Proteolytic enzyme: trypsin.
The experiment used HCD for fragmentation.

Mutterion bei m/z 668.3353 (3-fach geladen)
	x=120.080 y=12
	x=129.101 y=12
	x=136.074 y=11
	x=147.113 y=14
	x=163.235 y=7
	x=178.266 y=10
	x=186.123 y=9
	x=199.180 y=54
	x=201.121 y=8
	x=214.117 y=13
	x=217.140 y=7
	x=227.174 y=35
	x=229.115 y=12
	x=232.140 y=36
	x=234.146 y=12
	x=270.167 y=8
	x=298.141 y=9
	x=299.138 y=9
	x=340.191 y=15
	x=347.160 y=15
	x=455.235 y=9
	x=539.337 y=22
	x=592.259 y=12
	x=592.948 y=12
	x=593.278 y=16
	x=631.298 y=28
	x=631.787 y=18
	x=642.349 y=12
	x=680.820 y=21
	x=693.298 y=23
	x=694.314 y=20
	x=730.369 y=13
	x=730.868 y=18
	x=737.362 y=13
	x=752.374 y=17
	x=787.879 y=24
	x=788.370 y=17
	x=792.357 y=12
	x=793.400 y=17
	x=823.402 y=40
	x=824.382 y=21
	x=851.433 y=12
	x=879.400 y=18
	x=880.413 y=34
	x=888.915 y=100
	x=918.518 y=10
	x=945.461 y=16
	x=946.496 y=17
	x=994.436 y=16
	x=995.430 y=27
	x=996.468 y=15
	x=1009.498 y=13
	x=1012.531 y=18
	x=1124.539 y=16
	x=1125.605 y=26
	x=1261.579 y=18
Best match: LLMADVVHDEELKYN(deam)GR (98%)
Mods: deamidation on N15 | Chemical formula: C87H139N23O29S | Monoisotopic mass: 2001.9830 Da | Error: +0.5 ppm | Bonds covered: 10 of 16 | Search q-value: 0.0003 | Observed mass: 2001.984 Da | Order not shown by the fragments: E10-N15, G16-R17
Marked peaks:
* 136.074 = imm. Y
* 199.180 = a2
* 227.174 = b2
* 232.140 = y2
* 592.948 = y15+++
* 593.278 = y15+++ M+1
* 631.298 = y10++
* 680.820 = y11++
* 730.369 = y12++
* 730.868 = y12++ M+1
* 787.879 = y13++
* 823.402 = y14++
* 880.413 = y15-NH3++
* 888.915 = y15++
* 945.461 = y16++
* 1009.498 = y8
* 1124.539 = y9
* 1261.579 = y10